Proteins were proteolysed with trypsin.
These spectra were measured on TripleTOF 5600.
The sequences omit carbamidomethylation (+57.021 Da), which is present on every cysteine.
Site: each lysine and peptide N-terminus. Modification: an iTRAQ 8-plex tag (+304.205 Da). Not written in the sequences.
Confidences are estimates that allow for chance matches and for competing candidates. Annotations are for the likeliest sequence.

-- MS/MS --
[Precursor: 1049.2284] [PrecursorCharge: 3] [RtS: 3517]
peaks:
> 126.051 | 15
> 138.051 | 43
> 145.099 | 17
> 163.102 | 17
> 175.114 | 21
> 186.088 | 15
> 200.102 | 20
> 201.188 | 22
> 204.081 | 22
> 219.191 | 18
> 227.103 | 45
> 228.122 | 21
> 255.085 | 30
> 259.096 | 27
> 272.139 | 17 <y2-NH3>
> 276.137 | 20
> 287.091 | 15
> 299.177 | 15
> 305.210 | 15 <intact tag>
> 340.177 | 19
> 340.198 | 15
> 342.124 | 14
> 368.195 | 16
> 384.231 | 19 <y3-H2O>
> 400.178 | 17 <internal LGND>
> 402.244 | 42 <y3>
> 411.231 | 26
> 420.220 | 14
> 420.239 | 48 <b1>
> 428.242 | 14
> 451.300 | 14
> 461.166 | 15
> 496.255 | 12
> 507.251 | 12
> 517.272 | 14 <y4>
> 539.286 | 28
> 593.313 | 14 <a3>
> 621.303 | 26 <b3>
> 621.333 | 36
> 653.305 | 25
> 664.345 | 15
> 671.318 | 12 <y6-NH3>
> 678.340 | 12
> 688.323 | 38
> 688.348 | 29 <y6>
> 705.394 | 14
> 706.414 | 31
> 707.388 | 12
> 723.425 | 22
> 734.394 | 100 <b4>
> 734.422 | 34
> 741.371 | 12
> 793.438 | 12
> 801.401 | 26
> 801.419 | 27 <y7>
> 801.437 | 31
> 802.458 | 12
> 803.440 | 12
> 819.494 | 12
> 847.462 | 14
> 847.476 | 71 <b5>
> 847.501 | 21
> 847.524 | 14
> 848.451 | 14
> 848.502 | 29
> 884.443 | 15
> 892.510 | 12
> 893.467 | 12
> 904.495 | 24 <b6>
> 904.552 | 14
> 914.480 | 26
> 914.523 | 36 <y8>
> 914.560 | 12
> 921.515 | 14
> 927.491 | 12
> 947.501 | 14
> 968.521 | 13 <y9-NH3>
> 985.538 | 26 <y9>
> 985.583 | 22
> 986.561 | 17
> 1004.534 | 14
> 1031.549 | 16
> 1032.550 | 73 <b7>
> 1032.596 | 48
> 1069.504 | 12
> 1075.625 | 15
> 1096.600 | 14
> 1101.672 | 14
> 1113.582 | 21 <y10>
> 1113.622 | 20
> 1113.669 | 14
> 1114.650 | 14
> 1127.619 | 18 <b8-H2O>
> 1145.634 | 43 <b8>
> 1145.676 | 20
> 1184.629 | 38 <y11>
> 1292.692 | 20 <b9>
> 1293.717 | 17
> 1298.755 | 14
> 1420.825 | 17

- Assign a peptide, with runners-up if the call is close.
  * DSNLIGQLFQSDPELAQAILGNDLNR, almost certain

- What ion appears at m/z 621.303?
  m/z 621.303 represents b3, namely the first 3 residues (DSN), charge 1+.

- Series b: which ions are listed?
  b1, b3, b4, b5, b6, b7, b8 and b9.